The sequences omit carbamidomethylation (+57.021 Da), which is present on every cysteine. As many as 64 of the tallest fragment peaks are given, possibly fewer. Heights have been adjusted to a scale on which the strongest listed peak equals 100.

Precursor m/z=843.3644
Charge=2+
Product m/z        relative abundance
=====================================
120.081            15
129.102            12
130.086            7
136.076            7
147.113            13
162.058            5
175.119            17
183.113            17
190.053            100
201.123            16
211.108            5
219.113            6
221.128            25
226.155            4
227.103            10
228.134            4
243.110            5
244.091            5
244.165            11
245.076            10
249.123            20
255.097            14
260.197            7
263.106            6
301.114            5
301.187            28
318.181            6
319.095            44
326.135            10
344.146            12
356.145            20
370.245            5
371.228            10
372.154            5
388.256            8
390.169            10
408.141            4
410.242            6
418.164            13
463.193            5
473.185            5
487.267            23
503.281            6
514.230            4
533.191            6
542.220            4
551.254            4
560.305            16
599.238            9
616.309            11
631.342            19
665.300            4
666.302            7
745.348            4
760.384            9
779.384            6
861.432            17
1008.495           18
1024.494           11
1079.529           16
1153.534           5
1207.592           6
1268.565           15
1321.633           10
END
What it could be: {"[+42.0106]-M[+15.9949]EVDEYTEAGDQLK": "99%"}
Formula: C70H108N16O30S; Error: +0.3 ppm; Observed mass: 1684.714 Da
Peak assignments: b1 = 190.053, b2 = 319.095, y6 = 631.342, y8 = 861.432, y5 = 560.305, y11 = 1268.565, b2-CH4SO = 255.097, y1 = 147.113, b3 = 418.164, y1-H2O = 129.102, internal EVD = 344.146, y9 = 1024.494, internal DE = 245.076, y3-NH3 = 371.228, internal EVD-H2O = 326.135, a3 = 390.169, y7 = 760.384, y3 = 388.256, immonium Y = 136.076, y1-NH3 = 130.086, y2 = 260.197, b4 = 533.191, y4 = 503.281, a1 = 162.058, internal AGDQ = 372.154, internal GDQ = 301.114, internal EVDE = 473.185, y3-H2O = 370.245, internal DQ = 244.091, y10 = 1153.534, internal DEY = 408.141

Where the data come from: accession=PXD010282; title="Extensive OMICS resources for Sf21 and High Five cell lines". Species in the dataset: Spodoptera frugiperda and Trichoplusia ni. Sample conditions: strain: Sf21; material: cells; extract: tryptic peptides, high pH reversed-phase prefractionated; method: MaxQuant Andromeda peak list, HCD FTMS. Digestion of the proteins employed trypsin. Fragment m/z values are singly charged equivalents where a charge could be assigned, and as recorded otherwise.